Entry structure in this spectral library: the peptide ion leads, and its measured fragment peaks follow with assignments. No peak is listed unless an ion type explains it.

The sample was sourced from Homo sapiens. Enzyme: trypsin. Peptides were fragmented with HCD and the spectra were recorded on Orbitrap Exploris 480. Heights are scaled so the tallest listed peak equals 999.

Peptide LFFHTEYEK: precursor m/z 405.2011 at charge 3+
-----
120.081:999 imm F
129.102:333 y1-H2O
130.086:126 y1-NH3
136.076:168 imm Y
147.113:205 y1
233.165:123 a2
258.146:54 y2-H2O
261.157:23 b2
276.160:29 y2
394.683:74 y6-H2O^2
432.203:50 FFH internal
439.214:89 y3
468.218:78 y7-H2O^2
477.218:40 y7^2
533.248:22 FFHT internal
541.752:51 y8-H2O^2
568.264:52 y4
669.306:132 y5
788.359:42 y6-H2O
806.366:86 y6
-----
Reliability: 99%

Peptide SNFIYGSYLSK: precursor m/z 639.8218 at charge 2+
-----
120.081:477 imm F
129.102:359 y1-H2O
130.086:89 y1-NH3
136.076:320 imm Y
147.113:178 y1
173.129:32 LS-CO internal
174.087:70 a2
185.056:128 b2-NH3
201.123:64 LS internal
202.082:999 b2
233.165:144 FI-CO internal
234.146:156 y2
261.159:34 FI internal
290.113:83 YGS-H2O internal
308.123:100 YGS internal
321.155:33 a3
331.139:27 b3-H2O
332.125:43 b3-NH3
346.176:34 SYL-H2O internal
347.229:100 y3
349.150:359 b3
364.187:34 SYL internal
421.208:72 IYGS internal
510.294:72 y4
597.325:53 y5
654.345:243 y6
799.403:51 y7-H2O
817.409:664 y7
930.490:226 y8
1077.561:124 y9
-----
Reliability: 99%